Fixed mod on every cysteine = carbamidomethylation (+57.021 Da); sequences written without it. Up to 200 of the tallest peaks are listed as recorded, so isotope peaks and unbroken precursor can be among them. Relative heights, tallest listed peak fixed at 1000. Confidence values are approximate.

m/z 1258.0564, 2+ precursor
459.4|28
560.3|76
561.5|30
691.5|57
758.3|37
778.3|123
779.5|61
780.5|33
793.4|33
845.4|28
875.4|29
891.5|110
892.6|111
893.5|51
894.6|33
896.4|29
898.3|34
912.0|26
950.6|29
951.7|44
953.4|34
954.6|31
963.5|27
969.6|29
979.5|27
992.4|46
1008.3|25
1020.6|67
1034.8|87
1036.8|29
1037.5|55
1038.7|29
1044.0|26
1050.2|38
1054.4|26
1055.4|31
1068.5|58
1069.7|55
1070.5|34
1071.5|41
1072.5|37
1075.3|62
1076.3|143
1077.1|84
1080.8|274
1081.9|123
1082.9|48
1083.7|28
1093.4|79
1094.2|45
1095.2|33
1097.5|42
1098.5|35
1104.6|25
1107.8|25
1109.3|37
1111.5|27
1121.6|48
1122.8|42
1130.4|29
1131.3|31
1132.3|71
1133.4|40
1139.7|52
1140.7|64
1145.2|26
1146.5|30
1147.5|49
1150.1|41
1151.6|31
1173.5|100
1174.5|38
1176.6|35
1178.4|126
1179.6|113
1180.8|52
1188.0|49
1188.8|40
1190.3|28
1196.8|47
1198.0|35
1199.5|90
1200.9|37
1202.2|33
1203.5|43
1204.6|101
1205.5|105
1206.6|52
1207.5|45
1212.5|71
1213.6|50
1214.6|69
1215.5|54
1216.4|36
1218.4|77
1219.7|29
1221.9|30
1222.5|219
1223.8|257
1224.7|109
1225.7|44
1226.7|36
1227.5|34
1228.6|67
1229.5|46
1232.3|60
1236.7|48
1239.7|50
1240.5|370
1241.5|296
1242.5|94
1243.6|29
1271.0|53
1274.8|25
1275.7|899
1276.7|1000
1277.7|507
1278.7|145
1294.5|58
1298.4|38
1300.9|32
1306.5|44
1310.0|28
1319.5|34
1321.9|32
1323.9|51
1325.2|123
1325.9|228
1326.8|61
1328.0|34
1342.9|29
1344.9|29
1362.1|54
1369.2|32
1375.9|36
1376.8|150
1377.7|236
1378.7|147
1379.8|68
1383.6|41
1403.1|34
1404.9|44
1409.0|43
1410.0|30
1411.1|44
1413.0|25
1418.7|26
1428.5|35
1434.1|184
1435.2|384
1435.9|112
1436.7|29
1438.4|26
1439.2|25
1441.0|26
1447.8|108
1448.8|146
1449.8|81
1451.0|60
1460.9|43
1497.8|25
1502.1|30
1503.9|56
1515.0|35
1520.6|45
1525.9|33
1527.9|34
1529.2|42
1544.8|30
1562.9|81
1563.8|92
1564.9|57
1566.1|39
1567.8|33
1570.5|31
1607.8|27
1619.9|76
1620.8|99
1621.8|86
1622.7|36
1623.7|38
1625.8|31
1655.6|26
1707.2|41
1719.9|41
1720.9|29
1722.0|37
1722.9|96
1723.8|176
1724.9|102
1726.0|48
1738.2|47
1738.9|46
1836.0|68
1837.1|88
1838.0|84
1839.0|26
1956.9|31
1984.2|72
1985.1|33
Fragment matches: 560.3: y6, 561.5: y6 13C, 691.5: y7, 778.3: y8, 779.5: y8 13C, 793.4: b7, 891.5: y9, 953.4: b8, 1020.6: y10, 1068.5: b9, 1111.5: a10, 1173.5: y22²⁺, 1178.4: y12, 1212.5: a11, 1222.5: b11-H2O, 1240.5: b11, 1241.5: b11 13C, 1275.7: y13, 1376.8: y14, 1447.8: y15, 1562.9: y16, 1563.8: y16 13C, 1722.9: y17
Likeliest peptide: GLCSN[+0.9840]FLCDATPGTEISMTGPTGK, tentative
Observed mass: 2514.098 Da

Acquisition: The material is from Chlamydomonas reinhardtii. Experimental condition: run type: fraction series; strain: UTEX 2337 (cell wall-less); material: whole cells; extract: nuclear extract (CelLytic PN kit); method: size exclusion fractionation (BioSep-SEC-s4000), Orbitrap Fusion; fraction: 34. Proteolysis was carried out with trypsin. Fragment tolerance: 0.5 m/z.